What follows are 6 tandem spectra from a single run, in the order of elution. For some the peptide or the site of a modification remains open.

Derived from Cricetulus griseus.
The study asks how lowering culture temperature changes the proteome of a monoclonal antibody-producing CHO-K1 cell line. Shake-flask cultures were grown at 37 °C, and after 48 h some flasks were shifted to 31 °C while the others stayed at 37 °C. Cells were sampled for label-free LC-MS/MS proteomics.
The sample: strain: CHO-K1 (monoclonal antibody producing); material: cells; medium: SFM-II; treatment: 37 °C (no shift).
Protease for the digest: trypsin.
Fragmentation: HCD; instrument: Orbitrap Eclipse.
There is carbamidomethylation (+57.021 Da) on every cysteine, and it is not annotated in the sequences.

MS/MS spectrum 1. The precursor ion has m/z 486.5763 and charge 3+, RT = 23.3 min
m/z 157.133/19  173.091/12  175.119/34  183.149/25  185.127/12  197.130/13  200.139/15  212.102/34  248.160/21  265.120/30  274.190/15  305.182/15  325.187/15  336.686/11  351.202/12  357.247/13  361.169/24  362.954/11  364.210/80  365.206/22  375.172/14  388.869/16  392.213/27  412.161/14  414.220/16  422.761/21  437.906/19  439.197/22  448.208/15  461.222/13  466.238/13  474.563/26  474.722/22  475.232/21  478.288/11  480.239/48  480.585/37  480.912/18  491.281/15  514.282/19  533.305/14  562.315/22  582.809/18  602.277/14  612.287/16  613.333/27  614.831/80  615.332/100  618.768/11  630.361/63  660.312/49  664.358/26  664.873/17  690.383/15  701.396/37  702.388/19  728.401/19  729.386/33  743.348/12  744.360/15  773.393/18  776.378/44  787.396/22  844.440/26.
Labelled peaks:
precursor-H2O(3+): 480.239
a2: 265.120
y4: 392.213
b8-H2O(2+): 474.722
y6: 562.315
b7-H2O(2+): 439.197
y10(2+): 514.282
y11(2+): 582.809
y8(2+): 414.220
b5-H2O: 612.287
y5: 491.281
b7(2+): 448.208
y2-H2O: 200.139
y7: 690.383
y3: 305.182
b3-H2O: 412.161
b6-H2O(2+): 375.172
int(SLHQ): 466.238
y7-H2O(2+): 336.686
Candidate: EYHSLHQAVSSAK via the M+1 peak, probability 99%
Mods: none | Molecular formula: C63H97N19O21

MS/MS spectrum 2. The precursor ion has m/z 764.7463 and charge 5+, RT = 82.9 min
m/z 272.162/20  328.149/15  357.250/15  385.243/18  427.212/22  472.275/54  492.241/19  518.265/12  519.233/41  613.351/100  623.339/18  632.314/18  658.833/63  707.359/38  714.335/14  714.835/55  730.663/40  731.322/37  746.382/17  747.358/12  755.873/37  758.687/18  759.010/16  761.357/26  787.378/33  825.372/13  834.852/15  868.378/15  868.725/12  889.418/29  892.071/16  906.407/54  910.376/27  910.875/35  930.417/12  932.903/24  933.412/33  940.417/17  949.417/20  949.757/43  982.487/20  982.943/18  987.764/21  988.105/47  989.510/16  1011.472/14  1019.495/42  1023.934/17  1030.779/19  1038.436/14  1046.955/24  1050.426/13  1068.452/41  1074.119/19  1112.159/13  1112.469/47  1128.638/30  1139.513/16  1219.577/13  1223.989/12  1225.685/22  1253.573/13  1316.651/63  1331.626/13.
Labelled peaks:
y26(3+) isotope: 988.105
y25(3+) isotope: 949.757
y4: 519.233
y14(2+): 787.378
y7: 889.418
y6: 761.357
y26(3+): 987.764
b3: 272.162
y25(3+): 949.417
y27(3+): 1030.779
y5: 632.314
b4: 385.243
y23(3+): 892.071
a4: 357.250
b10-H2O: 1011.472
y24(3+): 930.417
Candidate: ASLLVDEEDGDAMDQHFSHFPSKGDTVQEICSPR via the M+2 peak, probability 90%
Mods: only the fixed ones | Molecular formula: C161H245N45O59S2

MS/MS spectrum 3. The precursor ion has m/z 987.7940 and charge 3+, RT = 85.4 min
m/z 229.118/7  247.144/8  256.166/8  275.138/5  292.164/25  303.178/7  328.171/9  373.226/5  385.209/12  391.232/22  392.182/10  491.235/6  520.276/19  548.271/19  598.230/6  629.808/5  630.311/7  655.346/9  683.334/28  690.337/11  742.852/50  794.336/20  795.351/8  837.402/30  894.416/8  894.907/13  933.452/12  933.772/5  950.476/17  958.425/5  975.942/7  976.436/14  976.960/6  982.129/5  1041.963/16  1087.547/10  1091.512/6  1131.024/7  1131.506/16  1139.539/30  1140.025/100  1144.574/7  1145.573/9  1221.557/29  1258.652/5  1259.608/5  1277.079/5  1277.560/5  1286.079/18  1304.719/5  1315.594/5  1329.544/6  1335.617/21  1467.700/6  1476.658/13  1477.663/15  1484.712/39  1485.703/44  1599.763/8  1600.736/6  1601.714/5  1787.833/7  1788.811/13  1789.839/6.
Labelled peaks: no ion series assigned
Candidate: unassigned

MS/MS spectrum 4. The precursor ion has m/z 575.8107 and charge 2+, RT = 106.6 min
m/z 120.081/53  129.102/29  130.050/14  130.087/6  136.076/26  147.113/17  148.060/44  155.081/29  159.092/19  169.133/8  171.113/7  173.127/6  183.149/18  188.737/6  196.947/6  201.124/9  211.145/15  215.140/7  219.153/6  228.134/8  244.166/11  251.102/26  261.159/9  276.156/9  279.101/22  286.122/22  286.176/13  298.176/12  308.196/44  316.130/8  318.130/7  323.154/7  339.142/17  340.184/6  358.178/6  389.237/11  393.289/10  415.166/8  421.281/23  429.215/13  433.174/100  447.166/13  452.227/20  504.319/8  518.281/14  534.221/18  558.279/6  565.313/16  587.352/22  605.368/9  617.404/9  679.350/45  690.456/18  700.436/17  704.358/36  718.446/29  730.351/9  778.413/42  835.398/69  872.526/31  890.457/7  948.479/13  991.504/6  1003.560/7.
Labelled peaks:
y4: 433.174
y1: 148.060
b3: 308.196
b9: 872.526
b7: 718.446
b4: 421.281
y2: 279.101
int(PGM): 286.122
a2: 183.149
y5: 534.221
a7: 690.456
b7-H2O: 700.436
b2: 211.145
y1-H2O: 130.050
int(PVT): 298.176
int(PPLPVT): 605.368
b6: 617.404
y7: 730.351
y4-H2O: 415.166
int(PPLPV): 504.319
b10: 1003.560
Candidate: LPPLPVTPGME, probability 99%
Mods: none | Molecular formula: C53H87N11O15S

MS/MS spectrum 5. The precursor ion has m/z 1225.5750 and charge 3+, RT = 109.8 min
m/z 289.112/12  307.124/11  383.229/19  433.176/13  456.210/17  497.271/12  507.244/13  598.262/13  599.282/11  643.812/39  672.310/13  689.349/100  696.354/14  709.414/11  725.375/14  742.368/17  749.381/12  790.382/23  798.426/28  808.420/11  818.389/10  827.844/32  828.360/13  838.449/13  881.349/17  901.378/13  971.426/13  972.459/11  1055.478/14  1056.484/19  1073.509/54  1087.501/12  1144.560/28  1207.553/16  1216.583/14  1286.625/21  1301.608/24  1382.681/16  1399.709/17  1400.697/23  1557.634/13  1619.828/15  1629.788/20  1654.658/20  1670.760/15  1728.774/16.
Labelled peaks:
y7: 689.349
y11: 1073.509
y12: 1144.560
y8: 790.382
b14: 1286.625
b17: 1629.788
int(PTLA): 383.229
y11-NH3: 1056.484
b15: 1399.709
b15-NH3: 1382.681
y16: 1670.760
b8: 725.375
y7-NH3: 672.310
int(PDWQA): 598.262
int(PTLAN): 497.271
y3-H2O: 289.112
y3: 307.124
b9-H2O: 808.420
Candidate: SPAGPTTLTSSSQALTETQSGPDWQAPDATPTLANSS via the M+2 peak, probability 90%
Mods: none | Molecular formula: C154H242N42O62

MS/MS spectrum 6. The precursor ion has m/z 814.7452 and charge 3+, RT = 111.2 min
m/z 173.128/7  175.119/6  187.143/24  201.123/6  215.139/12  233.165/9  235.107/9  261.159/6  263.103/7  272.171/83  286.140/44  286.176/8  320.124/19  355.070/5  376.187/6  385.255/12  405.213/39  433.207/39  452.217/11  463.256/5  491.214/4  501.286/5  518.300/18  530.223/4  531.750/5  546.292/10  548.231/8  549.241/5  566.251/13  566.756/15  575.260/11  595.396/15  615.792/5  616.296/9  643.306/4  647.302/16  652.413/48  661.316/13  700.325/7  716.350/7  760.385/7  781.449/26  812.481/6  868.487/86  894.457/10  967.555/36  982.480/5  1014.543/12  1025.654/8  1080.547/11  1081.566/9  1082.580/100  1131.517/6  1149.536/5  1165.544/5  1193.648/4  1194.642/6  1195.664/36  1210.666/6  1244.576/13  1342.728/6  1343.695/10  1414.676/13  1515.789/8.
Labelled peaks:
b12-H2O(2+) isotope: 566.756
b12-H2O(2+): 566.251
y10: 1080.547
b12(2+): 575.260
y4: 452.217
y8: 894.457
b13-H2O(2+) isotope: 616.296
y11 isotope: 1194.642
b12-H2O: 1131.517
b11(2+): 531.750
b13-H2O(2+): 615.792
b12: 1149.536
y11: 1193.648
Candidate: LGPHESSPAGESVISVSELISAM(ox)K via the M+1 peak, probability 45%